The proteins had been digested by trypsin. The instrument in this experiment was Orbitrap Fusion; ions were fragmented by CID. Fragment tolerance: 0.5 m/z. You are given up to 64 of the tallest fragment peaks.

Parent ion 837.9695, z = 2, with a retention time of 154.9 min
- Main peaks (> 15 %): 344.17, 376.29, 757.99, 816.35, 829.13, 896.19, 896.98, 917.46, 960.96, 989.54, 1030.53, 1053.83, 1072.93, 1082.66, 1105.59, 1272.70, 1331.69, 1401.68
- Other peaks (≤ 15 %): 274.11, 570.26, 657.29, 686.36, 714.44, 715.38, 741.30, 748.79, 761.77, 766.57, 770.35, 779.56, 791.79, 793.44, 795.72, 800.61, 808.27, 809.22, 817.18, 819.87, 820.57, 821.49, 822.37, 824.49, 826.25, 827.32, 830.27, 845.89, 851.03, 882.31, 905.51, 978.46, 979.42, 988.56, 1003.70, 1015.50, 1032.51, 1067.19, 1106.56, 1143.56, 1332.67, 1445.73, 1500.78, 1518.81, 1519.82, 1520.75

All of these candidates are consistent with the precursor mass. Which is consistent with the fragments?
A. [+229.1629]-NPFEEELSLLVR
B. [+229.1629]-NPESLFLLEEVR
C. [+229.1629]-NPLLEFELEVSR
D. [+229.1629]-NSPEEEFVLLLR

[+229.1629]-NPESLFLLEEVR, listed as B.

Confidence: 99%
Marked peaks: 274.11 = y2 | 344.17 = b1 | 570.26 = b3 | 657.29 = b4 | 770.35 = b5 | 829.13 = precursor-18^2 | 905.51 = y7 | 917.46 = b6 | 1030.53 = b7 | 1105.59 = y9 | 1106.56 = y9+i | 1143.56 = b8 | 1272.70 = b9 | 1331.69 = y11 | 1332.67 = y11+i | 1401.68 = b10 | 1500.78 = b11